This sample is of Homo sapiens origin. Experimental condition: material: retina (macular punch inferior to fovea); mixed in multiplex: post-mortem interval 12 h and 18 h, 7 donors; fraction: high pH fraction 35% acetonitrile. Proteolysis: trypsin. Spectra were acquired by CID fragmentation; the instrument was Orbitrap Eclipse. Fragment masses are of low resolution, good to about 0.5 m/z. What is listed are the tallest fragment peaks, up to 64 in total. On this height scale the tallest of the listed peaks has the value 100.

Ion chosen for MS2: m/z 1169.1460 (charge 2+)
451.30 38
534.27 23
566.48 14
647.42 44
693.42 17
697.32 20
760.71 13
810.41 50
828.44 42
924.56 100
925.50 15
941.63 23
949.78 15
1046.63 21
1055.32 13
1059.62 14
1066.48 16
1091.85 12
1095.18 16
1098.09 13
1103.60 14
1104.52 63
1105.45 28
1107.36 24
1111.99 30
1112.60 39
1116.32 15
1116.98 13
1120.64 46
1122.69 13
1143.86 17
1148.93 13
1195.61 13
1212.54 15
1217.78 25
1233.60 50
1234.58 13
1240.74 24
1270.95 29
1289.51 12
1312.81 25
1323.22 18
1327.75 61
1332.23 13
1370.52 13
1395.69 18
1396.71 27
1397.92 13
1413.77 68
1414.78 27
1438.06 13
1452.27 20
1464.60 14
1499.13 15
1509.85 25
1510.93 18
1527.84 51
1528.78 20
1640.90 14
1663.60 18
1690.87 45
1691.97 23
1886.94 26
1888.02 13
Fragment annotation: 451.30 = y1; 534.27 = b3; 566.48 = y2; 647.42 = b4; 697.32 = y3; 810.41 = b5; 828.44 = y4; 924.56 = b6; 925.50 = b6+i; 941.63 = y5; 1103.60 = b8-NH3; 1104.52 = y6; 1105.45 = y6+i; 1120.64 = b8; 1217.78 = y7; 1233.60 = b9; 1234.58 = b9+i; 1396.71 = b10 or y9-NH3; 1413.77 = y9; 1414.78 = y9+i; 1509.85 = b11; 1510.93 = b11+i; 1527.84 = y10; 1528.78 = y10+i; 1640.90 = b12; 1690.87 = y11; 1691.97 = y11+i; 1886.94 = b14; 1888.02 = b14+i
Peptide candidates:
1. [TMTpro]-SAAIYNPVIYIMMN[Deamidated]K[TMTpro]: 99%
Modifications: a TMTpro tag on the N-terminus, deamidation on N14 and a TMTpro tag on K15
Calculated mass: 2336.2769 Da
Precursor error: +0.2 ppm
Explained intensity: 60%
From protein: Rhodopsin (RHO, P08100)
Protein's organism: Homo sapiens
Measured neutral mass: 2336.277 Da
Order taken from the database: S1-A3, P7-V8